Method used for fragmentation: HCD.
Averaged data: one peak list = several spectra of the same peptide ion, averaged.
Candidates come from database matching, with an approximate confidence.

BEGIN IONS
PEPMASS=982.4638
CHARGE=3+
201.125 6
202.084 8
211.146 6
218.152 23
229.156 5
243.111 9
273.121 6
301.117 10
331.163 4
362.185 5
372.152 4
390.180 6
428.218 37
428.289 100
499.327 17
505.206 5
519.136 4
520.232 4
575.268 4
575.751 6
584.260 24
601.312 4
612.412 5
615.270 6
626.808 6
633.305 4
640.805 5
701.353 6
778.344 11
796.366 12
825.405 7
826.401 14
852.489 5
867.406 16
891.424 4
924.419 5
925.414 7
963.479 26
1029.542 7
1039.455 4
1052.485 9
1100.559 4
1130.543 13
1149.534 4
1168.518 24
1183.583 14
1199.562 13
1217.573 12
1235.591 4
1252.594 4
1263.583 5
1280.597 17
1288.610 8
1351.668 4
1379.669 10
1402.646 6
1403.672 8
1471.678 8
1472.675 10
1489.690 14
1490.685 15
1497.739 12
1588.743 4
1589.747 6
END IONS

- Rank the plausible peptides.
  1) GANFDKYAGQDIVSNAS(+15.99)C(+57.02)TTNCLAPLAK: high

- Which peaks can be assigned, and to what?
  m/z 201.125: y2-NH3
m/z 202.084: internal SN
m/z 211.146: internal PL
m/z 218.152: y2
m/z 243.111: b3
m/z 273.121: internal SNA
m/z 301.117: internal GQD
m/z 362.185: a4
m/z 372.152: internal AGQD
m/z 390.180: b4
m/z 428.289: y4
m/z 499.327: y5
m/z 505.206: b5
m/z 575.751: b11-NH3++
m/z 584.260: b11++
m/z 612.412: y6
m/z 633.305: b6
m/z 640.805: b12++
m/z 796.366: b7
m/z 826.401: b16++
m/z 867.406: b8
m/z 924.419: b9
m/z 1052.485: b10
m/z 1252.594: a12
m/z 1263.583: b12-NH3
m/z 1280.597: b12
m/z 1351.668: a13
m/z 1379.669: b13

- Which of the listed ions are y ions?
  y2, y4, y5 and y6.